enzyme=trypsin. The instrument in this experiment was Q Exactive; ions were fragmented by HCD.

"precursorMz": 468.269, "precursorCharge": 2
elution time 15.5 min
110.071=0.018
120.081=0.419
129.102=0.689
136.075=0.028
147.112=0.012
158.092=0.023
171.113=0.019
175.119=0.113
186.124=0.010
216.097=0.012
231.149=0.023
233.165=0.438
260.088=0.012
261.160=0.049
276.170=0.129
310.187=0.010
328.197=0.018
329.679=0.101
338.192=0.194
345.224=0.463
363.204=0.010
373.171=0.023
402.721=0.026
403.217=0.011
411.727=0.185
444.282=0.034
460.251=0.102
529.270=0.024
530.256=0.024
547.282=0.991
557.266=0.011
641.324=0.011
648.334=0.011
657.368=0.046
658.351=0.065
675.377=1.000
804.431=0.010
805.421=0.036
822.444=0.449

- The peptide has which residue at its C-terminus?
  That is arginine (R).

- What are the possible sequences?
  IFKSDGLR
Chance of being right: 0.99

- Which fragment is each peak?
  120.081 → imm(F)
158.092 → y1-NH3
171.113 → internal-GL
175.119 → y1
233.165 → a2
260.088 → internal-SDG
261.160 → b2
276.170 → internal-FK
328.197 → y3-NH3
329.679 → y6-NH3++
338.192 → y6++
345.224 → y3
363.204 → internal-FKS
373.171 → internal-SDGL
402.721 → y7-H2O++
403.217 → y7-NH3++
411.727 → y7++
460.251 → y4
529.270 → y5-H2O
530.256 → y5-NH3
547.282 → y5
648.334 → b6
657.368 → y6-H2O
658.351 → y6-NH3
675.377 → y6
804.431 → y7-H2O
805.421 → y7-NH3
822.444 → y7

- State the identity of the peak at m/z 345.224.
  Peak at m/z 345.224, assigned y3: the last 3 residues (GLR), charge 1+.

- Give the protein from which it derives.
  ADP/ATP translocase 1 (SLC25A4, P12235), residues 164 to 171.